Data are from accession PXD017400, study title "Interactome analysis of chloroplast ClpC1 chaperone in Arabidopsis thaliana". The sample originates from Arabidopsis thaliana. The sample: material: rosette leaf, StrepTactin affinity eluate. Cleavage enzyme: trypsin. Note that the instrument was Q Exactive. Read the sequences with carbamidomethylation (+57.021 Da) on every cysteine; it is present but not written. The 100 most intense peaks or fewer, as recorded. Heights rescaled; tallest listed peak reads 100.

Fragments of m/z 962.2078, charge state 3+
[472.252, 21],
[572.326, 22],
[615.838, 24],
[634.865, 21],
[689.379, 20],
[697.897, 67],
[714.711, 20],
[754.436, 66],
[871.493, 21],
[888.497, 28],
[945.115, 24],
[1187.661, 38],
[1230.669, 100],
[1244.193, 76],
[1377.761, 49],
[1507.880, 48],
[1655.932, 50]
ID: VGLKNPNRPIASFIFSGPTGVGKSELAK [weak, 60%]
Labelled peaks: 572.326 y12²⁺, 615.838 y13²⁺, 689.379 y14²⁺, 697.897 b13²⁺, 754.436 b14²⁺, 871.493 b16²⁺, 1230.669 y13, 1244.193 y24²⁺, 1377.761 y14, 1507.880 b14